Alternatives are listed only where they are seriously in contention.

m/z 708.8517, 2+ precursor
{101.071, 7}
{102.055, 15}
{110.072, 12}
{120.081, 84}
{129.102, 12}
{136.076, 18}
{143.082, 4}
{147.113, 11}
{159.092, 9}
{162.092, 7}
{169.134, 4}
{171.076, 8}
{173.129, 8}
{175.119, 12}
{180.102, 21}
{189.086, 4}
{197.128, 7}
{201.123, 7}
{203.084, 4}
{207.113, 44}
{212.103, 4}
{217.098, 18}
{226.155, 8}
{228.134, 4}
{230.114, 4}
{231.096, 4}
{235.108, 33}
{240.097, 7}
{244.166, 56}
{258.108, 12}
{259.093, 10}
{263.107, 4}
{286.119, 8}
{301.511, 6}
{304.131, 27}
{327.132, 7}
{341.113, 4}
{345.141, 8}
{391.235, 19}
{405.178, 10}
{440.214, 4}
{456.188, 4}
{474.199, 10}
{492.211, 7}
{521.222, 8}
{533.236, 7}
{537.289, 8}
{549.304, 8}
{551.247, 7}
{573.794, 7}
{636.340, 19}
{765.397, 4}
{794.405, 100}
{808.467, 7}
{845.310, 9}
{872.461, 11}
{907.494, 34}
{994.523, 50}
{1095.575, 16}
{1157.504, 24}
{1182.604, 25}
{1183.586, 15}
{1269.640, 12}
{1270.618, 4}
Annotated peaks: y8 (794.405); imm F (120.081); y2 (244.166); y10 (994.523); a2 (207.113); y9 (907.494); b2 (235.108); b3-H2O (304.131); y12 (1182.604); y3 (391.235); y6 (636.340); b2-H2O (217.098); y11 (1095.575); y13 (1269.640); y1-H2O (129.102); y1 (147.113); b4-H2O (405.178); int. ST-H2O (171.076); y5 (549.304); y2-H2O (226.155); int. SI-CO (173.129); b5-H2O (492.211); int. SI (201.123); b13 (1270.618); int. ST (189.086)
Peptide candidates:
* FSSTSISASSAFPK [almost certain, 99%]
Modifications: none
Calculated mass: 1415.6933 Da
Matched intensity: 66%
Bond coverage: 11 of 13
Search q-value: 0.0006
From protein: Tubulin-specific chaperone E (TBCE, A0A8V0Y246)
Position in protein: 193-206
Neutral mass: 1415.689 Da
Residues the ladder does not order: S7-A8, S10-A11

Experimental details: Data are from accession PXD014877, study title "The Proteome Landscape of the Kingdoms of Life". Experimental condition: organism: Gallus gallus; fraction: high-pH fraction 7. For digestion, trypsin was used. MS/MS on Q Exactive, fragmentation by HCD.